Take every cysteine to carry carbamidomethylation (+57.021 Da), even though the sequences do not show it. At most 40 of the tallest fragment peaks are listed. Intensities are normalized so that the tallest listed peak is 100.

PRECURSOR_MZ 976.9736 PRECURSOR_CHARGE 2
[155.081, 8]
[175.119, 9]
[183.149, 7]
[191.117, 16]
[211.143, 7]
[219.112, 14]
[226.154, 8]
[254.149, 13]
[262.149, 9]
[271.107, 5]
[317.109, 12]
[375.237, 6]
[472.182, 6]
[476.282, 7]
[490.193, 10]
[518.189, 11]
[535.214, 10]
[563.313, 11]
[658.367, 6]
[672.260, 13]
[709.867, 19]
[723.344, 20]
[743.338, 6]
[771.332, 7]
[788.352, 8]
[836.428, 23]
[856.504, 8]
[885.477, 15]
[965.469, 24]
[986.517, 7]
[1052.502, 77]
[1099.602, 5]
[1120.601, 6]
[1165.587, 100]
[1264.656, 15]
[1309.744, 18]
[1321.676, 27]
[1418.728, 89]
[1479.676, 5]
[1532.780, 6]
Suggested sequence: AFSDNPGVLSELCSTLSR - 0.99
Mods: only the fixed ones; Molecular formula: C82H133N23O30S; Mass error: +0.9 ppm; From protein: Armadillo repeat-containing protein 6 (Armc6, Q8BNU0); Protein positions: 260-277; Order taken from the database: A1-F2, S3-D4
Annotated peaks: 1165.587 y10+; 1418.728 y13+; 1052.502 y9+; 1321.676 y12+; 965.469 y8+; 836.428 y7+; 723.344 y6+; 709.867 y13++; 191.117 a2+; 1264.656 y11+; 219.112 b2+; 254.149 int PGV; 672.260 b7-NH3+; 317.109 int SDN; 563.313 y5+; 518.189 b5-NH3+; 490.193 int SELC; 535.214 b5+; 175.119 y1+; 262.149 y2+; 788.352 b8+; 155.081 int PG; 771.332 b8-NH3+; 476.282 y4+; 375.237 y3+; 1532.780 y14+

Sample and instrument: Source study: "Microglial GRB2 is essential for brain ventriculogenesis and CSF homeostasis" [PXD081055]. The analysed material came from Mus musculus. For digestion, trypsin was used. MS instrument: Q Exactive Plus | fragmentation: HCD.